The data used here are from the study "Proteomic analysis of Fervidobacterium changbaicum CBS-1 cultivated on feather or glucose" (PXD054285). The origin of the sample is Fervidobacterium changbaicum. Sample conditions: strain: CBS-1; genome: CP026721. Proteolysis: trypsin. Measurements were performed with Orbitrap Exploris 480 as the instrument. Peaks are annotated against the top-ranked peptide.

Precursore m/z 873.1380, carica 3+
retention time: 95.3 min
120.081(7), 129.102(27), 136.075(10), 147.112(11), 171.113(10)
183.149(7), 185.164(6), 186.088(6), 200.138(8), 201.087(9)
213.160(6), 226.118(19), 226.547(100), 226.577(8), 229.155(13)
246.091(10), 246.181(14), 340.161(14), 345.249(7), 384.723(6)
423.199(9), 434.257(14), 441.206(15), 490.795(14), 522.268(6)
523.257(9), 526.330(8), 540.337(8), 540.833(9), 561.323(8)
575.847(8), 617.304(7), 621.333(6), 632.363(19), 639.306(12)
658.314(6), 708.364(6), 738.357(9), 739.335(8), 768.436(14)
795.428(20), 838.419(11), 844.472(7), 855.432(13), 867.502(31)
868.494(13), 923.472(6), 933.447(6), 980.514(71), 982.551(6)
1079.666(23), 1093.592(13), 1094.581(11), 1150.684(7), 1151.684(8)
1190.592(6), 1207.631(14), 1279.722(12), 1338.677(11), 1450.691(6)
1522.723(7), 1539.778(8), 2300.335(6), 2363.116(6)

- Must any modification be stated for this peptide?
  No, nothing to report.

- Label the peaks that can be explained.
  147.11 = y1, 246.18 = y2, 345.25 = y3, 561.32 = y5, 632.36 = y6, 795.43 = y7, 923.47 = y8, 980.51 = y9, 1093.59 = y10, 1207.63 = y11, 1338.68 = y12, 526.33 = b5, 768.44 = b7, 384.72 = b7++, 867.50 = b8, 434.26 = b8++, 490.80 = b9++, 1079.67 = b10, 540.34 = b10++, 1150.68 = b11, 575.85 = b11++, 1279.72 = b12, 129.10 = y1-H2O, 229.16 = y2-NH3, 1190.59 = y11-NH3, 1450.69 = y13-NH3, 171.11 = int(VA), 185.16 = int(VL-CO), 186.09 = int(AN), 201.09 = int(AE), 213.16 = int(VL), 246.09 = int(MN), 136.08 = imm(Y), 1151.68 = b11 M+1

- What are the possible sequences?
  KLANVQNVLVAEMNLGQYASEVVK (firm, 99%)